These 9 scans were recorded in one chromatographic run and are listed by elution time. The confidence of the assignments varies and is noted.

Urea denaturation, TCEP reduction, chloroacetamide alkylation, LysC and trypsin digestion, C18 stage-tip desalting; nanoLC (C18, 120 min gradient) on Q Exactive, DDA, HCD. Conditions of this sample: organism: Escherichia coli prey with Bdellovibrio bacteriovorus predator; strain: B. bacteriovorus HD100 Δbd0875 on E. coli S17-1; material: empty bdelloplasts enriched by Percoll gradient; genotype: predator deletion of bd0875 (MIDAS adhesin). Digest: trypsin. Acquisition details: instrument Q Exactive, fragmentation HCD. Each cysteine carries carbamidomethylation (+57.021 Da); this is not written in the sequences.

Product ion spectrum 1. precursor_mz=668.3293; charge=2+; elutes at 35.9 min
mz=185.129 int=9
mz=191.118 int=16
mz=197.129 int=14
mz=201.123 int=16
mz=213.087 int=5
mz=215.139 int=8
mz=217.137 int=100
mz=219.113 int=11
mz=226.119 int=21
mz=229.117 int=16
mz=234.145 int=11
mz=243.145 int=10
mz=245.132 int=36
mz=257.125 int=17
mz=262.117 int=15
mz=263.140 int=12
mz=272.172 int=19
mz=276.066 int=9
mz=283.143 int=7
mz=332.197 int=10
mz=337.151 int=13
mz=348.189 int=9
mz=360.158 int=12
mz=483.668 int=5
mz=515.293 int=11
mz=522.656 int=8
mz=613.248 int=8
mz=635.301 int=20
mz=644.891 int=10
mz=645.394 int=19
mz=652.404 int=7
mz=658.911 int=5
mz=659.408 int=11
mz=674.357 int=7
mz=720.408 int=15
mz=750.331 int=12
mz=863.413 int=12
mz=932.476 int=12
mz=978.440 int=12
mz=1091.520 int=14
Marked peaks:
a2: 217.137
y2: 234.145
b2: 245.132
y3: 348.189
MID internal: 360.158
y6: 635.301
y7: 750.331
y8: 863.413
y9: 978.440
y10: 1091.520
Proposed sequence: IMIDLDGTENKS
Assignment confidence: almost certain
Formula: C55H94N14O22S | Error: +3.9 ppm

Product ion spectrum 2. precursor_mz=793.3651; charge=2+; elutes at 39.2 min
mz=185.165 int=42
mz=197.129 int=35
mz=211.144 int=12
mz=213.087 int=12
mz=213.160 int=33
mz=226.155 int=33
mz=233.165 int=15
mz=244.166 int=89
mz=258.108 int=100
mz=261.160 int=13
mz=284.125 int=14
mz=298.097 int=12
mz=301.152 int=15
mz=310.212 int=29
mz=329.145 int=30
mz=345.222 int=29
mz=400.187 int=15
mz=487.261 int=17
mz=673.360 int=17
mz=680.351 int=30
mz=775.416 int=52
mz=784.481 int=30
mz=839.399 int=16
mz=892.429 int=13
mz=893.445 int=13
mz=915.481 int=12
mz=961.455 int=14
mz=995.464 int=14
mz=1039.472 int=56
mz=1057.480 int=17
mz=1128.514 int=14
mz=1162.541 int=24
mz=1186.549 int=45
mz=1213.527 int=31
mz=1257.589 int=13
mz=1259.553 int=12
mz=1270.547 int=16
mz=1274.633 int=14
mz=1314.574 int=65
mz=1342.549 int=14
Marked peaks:
y2-H2O: 226.155
y2: 244.166
b3: 258.108
a4: 301.152
b4: 329.145
b5: 400.187
y9: 1039.472
y10: 1186.549
y11: 1257.589
Proposed sequence: AADAAFAEWGQTTPK + a sodium ion in place of a proton (+21.982 Da) (site open)
Assignment confidence: about even

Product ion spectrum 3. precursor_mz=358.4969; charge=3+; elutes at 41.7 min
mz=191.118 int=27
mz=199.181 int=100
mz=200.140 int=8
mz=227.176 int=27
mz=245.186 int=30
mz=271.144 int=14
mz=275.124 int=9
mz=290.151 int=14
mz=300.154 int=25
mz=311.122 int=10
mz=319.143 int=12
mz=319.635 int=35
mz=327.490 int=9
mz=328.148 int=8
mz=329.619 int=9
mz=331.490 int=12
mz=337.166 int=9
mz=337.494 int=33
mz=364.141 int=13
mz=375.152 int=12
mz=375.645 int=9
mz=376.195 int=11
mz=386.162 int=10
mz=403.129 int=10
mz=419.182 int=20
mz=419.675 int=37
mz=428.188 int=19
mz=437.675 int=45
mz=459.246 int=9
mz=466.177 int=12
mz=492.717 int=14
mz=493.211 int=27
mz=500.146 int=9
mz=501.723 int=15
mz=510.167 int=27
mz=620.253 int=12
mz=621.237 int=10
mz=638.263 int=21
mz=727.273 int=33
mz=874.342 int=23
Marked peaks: -
Proposed sequence: no peptide assigned

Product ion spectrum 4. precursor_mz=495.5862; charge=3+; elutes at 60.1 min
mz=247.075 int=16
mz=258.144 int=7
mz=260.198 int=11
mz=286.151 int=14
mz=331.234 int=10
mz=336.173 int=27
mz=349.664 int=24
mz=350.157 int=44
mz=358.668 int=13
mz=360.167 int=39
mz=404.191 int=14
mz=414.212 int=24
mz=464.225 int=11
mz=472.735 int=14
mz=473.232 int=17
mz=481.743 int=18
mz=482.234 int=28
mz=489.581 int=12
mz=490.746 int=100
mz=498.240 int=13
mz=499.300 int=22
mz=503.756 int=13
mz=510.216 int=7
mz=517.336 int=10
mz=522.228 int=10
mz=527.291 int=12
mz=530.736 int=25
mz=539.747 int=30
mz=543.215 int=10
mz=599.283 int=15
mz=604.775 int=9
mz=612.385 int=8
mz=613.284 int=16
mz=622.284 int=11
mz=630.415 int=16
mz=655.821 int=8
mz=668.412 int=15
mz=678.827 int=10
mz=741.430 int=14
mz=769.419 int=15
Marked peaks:
y2: 260.198
b2: 286.151
b6 2+: 404.191
b3: 414.212
b8-H2O 2+: 473.232
b8 2+: 482.234
precursor-H2O 3+: 489.581
a4: 499.300
QLLE(ca) internal: 522.228
b4: 527.291
b9-H2O 2+: 530.736
b9 2+: 539.747
b10-NH3 2+: 604.775
b10 2+: 613.284
y11-H2O 2+: 655.821
Proposed sequence: REQLLEVGDFLK with a calcium ion in place of two protons (+37.947 Da); the site is not settled
Assignment confidence: highly likely

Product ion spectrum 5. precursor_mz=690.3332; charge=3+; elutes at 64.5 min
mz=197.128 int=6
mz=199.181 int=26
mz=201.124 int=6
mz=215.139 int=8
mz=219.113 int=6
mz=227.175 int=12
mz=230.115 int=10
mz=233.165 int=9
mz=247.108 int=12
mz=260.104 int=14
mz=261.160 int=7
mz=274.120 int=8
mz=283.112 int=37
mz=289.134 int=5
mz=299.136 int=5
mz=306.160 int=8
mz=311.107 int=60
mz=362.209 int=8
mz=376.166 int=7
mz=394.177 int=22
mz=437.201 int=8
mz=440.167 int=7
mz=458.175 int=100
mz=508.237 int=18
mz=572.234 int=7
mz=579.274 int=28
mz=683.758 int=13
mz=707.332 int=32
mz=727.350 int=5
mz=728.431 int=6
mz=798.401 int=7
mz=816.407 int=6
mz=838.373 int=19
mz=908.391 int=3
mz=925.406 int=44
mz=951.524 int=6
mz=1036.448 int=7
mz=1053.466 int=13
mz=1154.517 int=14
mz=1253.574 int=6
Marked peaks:
LT-H2O internal: 197.128
a2: 199.181
VT internal: 201.124
LT internal: 215.139
b2: 227.175
TQ internal: 230.115
MQ internal: 260.104
AAM internal: 274.120
y2-NH3: 289.134
y2: 306.160
y3: 437.201
y4: 508.237
y5: 579.274
y6: 707.332
b9-H2O: 798.401
b9: 816.407
y7: 838.373
y8: 925.406
y9: 1053.466
y10: 1154.517
y11: 1253.574
Proposed sequence: LLTDSGTGAVTQSMQAAMMR
Assignment confidence: almost certain
Formula: C83H145N25O30S3 | Error: +1.3 ppm

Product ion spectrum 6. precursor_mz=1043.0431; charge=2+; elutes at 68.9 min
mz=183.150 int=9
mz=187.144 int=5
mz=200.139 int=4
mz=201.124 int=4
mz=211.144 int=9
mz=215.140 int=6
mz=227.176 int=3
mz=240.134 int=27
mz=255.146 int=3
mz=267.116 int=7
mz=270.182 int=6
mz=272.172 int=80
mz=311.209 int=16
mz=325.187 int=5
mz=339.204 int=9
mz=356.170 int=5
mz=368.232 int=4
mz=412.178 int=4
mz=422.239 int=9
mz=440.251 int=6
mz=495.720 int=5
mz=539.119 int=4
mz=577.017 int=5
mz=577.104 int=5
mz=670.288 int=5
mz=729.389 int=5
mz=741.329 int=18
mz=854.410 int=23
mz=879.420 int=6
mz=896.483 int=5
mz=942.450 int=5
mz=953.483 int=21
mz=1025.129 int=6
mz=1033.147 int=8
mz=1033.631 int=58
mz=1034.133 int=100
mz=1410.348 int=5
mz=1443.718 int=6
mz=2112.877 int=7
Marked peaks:
b3: 356.170
b6: 670.288
b7: 741.329
b8: 854.410
b9: 953.483
b14: 1443.718
Proposed sequence: FHANEAAIVAQAGYPAAVTIA
Assignment confidence: highly likely
Formula: C95H145N25O28 | Error: +1.2 ppm

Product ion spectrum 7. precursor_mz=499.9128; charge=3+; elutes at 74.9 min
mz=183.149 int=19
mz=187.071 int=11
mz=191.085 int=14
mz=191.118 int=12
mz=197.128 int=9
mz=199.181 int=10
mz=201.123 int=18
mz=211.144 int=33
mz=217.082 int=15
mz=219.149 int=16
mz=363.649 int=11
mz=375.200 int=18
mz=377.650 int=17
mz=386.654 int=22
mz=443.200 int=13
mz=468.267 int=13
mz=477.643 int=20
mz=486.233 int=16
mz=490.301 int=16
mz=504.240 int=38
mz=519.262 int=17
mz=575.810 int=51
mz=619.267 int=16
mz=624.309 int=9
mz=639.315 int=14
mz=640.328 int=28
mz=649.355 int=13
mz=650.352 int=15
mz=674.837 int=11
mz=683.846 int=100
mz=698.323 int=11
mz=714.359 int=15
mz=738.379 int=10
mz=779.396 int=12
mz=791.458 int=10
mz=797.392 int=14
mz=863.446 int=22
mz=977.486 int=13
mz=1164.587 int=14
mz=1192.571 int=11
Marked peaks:
a2: 191.085
SE internal: 217.082
y3: 375.200
b4-H2O: 443.200
y4-H2O: 486.233
y4: 504.240
y9 2+: 519.262
y10 2+: 575.810
y11 2+: 640.328
y12-H2O 2+: 674.837
y12 2+: 683.846
Proposed sequence: MSEIAIVLDEAER, carrying a sodium ion in place of a proton (+21.982 Da) at an undetermined site
Assignment confidence: highly likely

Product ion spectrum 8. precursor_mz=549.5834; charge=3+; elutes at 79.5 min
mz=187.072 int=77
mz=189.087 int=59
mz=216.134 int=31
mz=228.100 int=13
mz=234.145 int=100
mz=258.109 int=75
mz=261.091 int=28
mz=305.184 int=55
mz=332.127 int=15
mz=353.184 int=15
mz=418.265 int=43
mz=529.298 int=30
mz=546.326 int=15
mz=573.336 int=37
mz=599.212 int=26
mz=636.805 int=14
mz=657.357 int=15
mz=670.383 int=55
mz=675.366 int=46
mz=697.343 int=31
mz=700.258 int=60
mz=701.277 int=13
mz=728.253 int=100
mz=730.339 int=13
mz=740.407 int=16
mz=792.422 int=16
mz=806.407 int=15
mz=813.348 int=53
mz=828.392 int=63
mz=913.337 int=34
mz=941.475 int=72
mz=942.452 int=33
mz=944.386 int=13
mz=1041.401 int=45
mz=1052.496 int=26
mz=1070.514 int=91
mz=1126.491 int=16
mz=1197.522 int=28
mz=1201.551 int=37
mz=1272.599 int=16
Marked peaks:
GE internal: 187.072
b2: 189.087
y2-H2O: 216.134
b3-H2O: 228.100
y2: 234.145
EQ internal: 258.109
ME internal: 261.091
y3: 305.184
EAM internal: 332.127
y4: 418.265
y5-NH3: 529.298
y5: 546.326
y11 2+: 636.805
y6-H2O: 657.357
y6: 675.366
a7: 700.258
b7: 728.253
y7: 806.407
y9-H2O: 1052.496
y9: 1070.514
y10: 1201.551
y11: 1272.599
Proposed sequence: STGEAMELMEQLASK plus a sodium ion in place of a proton (+21.982 Da), site not determined
Assignment confidence: highly likely

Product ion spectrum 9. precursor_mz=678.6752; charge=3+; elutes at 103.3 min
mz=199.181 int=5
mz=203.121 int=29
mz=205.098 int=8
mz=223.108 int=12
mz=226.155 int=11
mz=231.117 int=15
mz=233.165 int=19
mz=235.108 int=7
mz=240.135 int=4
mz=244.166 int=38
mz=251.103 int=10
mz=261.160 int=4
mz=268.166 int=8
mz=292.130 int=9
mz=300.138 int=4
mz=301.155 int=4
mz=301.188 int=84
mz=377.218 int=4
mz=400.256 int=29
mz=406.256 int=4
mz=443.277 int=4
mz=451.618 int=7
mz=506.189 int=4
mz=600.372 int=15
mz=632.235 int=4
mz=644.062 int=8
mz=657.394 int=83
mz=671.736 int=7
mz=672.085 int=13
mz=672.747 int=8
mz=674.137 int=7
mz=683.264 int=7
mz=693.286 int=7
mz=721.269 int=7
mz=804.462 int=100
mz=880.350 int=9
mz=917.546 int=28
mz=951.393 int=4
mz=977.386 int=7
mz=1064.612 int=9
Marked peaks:
a2: 203.121
FG internal: 205.098
SY-CO internal: 223.108
y2-H2O: 226.155
b2: 231.117
FI-CO internal: 233.165
y2: 244.166
SY internal: 251.103
FI internal: 261.160
FGS internal: 292.130
b3-H2O: 300.138
y3: 301.188
y4: 400.256
y6: 600.372
y7: 657.394
y8: 804.462
b9-H2O: 880.350
y9: 917.546
b10-H2O: 951.393
y10: 1064.612
Proposed sequence: VMSYSDAGSAFIFGSLVGPK selected as M+1
Assignment confidence: almost certain
Formula: C93H141N21O28S